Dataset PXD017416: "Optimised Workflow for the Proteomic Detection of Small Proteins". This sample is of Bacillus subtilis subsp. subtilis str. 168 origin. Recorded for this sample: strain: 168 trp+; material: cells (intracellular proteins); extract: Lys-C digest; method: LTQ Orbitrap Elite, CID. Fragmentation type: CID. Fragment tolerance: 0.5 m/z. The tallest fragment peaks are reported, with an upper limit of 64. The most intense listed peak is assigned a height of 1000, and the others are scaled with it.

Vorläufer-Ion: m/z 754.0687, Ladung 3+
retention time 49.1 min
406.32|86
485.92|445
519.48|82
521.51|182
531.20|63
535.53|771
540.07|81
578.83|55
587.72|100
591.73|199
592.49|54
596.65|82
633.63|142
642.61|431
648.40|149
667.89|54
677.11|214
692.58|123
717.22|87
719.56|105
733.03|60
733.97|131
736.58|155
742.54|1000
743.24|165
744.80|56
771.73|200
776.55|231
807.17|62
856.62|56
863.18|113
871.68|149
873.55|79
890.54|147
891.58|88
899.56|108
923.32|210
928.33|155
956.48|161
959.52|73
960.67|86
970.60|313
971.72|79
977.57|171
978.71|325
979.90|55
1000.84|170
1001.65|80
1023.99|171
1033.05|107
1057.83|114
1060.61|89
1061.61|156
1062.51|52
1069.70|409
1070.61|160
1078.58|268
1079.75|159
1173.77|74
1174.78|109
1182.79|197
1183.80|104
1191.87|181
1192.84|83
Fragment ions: 406.32 [y(4)]; 519.48 [y(5) +I]; 648.40 [y(6) +E]; 719.56 [y(7) +A]; 776.55 [y(8) +G]; 890.54 [y(9) +N]; 977.57 [y(10) +S]; 1078.58 [y(11) +T]; 540.07 [y(11)^2+]; 1191.87 [y(12) +L]; 596.65 [y(12)^2+]; 742.54 [b(6)]; 856.62 [b(7) +N]; 970.60 [b(8) +N]; 485.92 [b(8)^2+]; 1069.70 [b(9) +V]; 535.53 [b(9)^2+]; 1182.79 [b(10) +L]; 642.61 [b(11)^2+ +T]; 743.24 [b(13)^2+ +SN]; 771.73 [b(14)^2+ +G]; 807.17 [b(15)^2+ +A]; 871.68 [b(16)^2+ +E]; 928.33 [b(17)^2+ +I]; 978.71 [b(18)^2+ +T]; 1057.83 [b(20)^2+ +GT]; 873.55 [y(9)-NH3]; 959.52 [y(10)-H2O]; 1061.61 [y(11)-NH3]; 1173.77 [y(12)-H2O]; 633.63 [b(11)-H2O^2+]; 677.11 [b(12)-H2O^2+]; 733.97 [b(13)-H2O^2+]; 891.58 [y(9) M+1]; 971.72 [b(8) M+1]; 1062.51 [y(11)-NH3 M+1]; 1070.61 [b(9) M+1]; 1079.75 [y(11) M+1]; 1183.80 [b(10) M+1]; 1192.84 [y(12) M+1]
Putative peptide: (+26.02)-AVIERFNNVLTSNGAEITGTK 75% or other 25%
Measured neutral mass: 2259.184 Da